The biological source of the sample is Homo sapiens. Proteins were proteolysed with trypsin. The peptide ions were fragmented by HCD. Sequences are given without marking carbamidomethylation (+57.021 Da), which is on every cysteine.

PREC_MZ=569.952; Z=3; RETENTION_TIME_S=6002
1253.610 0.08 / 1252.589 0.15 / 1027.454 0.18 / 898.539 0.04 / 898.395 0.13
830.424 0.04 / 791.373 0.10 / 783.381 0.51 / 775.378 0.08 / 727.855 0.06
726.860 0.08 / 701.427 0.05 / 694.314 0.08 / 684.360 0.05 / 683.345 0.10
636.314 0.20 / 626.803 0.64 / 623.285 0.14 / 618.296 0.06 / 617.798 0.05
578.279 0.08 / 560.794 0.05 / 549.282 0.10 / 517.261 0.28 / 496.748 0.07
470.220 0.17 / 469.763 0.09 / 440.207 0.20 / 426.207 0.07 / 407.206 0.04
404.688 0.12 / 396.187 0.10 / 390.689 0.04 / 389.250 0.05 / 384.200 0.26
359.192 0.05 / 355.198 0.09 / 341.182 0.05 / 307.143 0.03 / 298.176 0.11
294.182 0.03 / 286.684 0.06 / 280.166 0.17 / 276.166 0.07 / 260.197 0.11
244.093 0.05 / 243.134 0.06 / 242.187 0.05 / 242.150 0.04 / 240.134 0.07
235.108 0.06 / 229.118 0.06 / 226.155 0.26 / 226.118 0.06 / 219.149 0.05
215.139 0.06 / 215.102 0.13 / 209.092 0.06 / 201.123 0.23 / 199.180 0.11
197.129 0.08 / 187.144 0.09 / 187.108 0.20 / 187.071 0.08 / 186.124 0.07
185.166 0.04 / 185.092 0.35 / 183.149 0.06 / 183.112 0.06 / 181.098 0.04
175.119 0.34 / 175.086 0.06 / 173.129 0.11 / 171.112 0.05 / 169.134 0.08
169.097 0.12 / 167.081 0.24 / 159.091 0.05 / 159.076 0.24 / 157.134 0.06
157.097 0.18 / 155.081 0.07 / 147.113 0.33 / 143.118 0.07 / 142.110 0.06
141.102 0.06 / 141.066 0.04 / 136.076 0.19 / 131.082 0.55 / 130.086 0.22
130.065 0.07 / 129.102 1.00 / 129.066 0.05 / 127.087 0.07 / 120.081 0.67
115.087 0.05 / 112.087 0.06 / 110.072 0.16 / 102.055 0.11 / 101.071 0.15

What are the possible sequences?
SAPSIPKEN[+0.9840]FSCLTR (99%)

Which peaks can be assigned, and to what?
| m/z | ion |
|---|---|
| 175.119 | y1 |
| 276.166 | y2 |
| 389.250 | y3 |
| 549.282 | y4 |
| 636.314 | y5 |
| 783.381 | y6 |
| 1027.454 | y8 |
| 578.279 | y9^2+ |
| 1252.589 | y10 |
| 626.803 | y10^2+ |
| 683.345 | y11^2+ |
| 726.860 | y12^2+ |
| 775.378 | y13^2+ |
| 517.261 | y13^3+ |
| 159.076 | b2 |
| 186.124 | y3-H2O^2+ |
| 618.296 | y5-H2O |
| 617.798 | y10-H2O^2+ |
| 141.066 | b2-H2O |
| 131.082 | a2 |
| 280.166 | int(PSI-H2O) |
| 298.176 | int(PSI) |
| 355.198 | int(PKE) |
| 470.220 | int(PKEN[+0.9840]) |
| 102.055 | immonium E |
| 112.087 | immonium R-NH3 |
| 120.081 | immonium F |